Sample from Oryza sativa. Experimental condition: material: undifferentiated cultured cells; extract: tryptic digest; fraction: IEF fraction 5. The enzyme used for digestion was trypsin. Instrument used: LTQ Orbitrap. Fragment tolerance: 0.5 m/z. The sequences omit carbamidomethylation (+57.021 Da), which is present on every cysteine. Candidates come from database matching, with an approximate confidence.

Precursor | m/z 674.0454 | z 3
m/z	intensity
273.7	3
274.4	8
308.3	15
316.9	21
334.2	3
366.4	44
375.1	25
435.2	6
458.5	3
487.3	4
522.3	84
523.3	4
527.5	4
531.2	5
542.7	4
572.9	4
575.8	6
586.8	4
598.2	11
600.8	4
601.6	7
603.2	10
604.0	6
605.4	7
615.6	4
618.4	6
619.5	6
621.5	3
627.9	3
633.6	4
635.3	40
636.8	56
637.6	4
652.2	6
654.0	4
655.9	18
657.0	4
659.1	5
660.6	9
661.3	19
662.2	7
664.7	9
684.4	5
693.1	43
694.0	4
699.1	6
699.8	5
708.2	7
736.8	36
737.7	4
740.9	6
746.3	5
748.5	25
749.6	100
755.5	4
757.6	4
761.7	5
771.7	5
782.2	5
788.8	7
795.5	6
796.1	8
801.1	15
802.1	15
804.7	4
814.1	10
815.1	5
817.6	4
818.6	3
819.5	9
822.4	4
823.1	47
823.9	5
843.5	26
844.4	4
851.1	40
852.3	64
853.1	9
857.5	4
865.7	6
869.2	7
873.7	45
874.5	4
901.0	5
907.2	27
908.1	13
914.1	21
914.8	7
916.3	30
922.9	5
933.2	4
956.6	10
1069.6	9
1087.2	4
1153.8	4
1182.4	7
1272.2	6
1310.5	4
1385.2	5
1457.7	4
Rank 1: GMGAPLATVAAFNALLFTVR
Estimated probability: 99%
Modifications: none
Share of listed intensity explained: 52%
Cleavages seen: 11 of 19
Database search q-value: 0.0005
Order not shown by the fragments: G1-M2, G3-A4, P5-A7, V9-A10, A11-N13, V19-R20
Fragment matches:
* 316.9 = b4
* 375.1 = y3
* 522.3 = y4
* 523.3 = y4 M+1
* 598.2 = b7
* 603.2 = y11-18^2+ or y11-17^2+
* 635.3 = y5
* 636.8 = b14^2+
* 661.3 = y12^2+
* 693.1 = b15^2+
* 748.5 = y6
* 749.6 = b16^2+
* 819.5 = y7
* 823.1 = b17^2+
* 843.5 = y16-18^2+
* 852.3 = y16^2+
* 869.2 = b10
* 873.7 = b18^2+
* 916.3 = y18^2+
* 1069.6 = b12-18